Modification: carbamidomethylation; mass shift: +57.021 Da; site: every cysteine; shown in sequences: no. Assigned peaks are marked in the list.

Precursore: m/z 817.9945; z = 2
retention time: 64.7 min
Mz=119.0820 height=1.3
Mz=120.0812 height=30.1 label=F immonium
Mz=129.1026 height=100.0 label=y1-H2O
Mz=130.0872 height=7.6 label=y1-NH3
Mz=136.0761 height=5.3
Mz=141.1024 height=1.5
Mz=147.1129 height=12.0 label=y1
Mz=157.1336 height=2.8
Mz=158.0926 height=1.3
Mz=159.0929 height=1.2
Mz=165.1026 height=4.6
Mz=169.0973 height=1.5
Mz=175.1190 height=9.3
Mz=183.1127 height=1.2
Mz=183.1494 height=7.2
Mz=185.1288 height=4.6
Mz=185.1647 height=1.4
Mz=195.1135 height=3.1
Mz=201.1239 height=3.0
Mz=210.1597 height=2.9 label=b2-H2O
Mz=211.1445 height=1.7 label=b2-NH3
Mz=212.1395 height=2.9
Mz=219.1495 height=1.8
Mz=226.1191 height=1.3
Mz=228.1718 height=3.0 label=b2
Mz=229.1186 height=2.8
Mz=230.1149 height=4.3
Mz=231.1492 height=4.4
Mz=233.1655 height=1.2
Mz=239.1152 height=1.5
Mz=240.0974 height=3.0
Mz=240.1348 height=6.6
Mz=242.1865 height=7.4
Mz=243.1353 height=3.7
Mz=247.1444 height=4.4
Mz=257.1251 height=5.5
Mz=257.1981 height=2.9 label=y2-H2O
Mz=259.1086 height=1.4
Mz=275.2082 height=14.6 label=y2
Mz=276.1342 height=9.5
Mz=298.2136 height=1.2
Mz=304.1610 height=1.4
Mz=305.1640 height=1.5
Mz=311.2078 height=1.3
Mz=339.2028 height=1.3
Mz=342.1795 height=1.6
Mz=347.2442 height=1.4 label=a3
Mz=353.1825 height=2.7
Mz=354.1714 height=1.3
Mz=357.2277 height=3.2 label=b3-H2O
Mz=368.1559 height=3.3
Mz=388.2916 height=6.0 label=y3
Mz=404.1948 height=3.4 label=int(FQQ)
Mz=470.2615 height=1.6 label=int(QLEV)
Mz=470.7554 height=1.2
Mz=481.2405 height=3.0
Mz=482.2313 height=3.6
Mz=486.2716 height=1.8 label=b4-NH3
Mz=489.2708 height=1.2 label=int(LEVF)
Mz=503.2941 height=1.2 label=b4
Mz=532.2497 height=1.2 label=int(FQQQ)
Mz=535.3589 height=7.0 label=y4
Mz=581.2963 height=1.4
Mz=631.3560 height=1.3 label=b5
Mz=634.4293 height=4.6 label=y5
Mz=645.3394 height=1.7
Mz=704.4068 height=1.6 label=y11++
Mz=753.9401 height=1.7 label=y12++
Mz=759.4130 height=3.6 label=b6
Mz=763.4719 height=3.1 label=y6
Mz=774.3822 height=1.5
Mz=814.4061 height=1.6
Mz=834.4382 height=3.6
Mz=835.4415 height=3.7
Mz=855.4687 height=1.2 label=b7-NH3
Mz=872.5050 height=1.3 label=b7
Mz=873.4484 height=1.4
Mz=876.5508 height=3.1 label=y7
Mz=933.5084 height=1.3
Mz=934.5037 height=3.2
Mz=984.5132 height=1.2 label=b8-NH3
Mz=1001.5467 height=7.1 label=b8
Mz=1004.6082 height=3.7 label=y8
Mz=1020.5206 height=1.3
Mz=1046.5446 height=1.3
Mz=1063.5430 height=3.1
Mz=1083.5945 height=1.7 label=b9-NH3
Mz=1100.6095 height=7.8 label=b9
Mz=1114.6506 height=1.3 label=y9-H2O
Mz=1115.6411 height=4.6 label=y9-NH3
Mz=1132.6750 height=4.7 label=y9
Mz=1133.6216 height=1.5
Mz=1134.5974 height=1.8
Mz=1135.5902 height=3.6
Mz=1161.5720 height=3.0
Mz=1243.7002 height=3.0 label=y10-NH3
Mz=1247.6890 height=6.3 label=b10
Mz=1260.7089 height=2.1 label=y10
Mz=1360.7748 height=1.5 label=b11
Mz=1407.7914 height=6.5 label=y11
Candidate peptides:
* KVFQQQLEVFLKK (99%)
Monoisotopic mass: 1633.9556 Da; Error: +11.5 ppm; Share of listed intensity explained: 62%; Bond coverage: 12 of 12; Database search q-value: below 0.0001; From protein: Betaine--homocysteine S-methyltransferase 1 (BHMT, A0ABI7YFE4); Taxon: Felis catus; Order taken from the database: none

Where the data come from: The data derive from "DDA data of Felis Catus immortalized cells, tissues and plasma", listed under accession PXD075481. Material from Felis catus was analysed. Sample details: material: brain tissue; health: healthy. Proteolysis: trypsin. Measured on Q Exactive HF (HCD).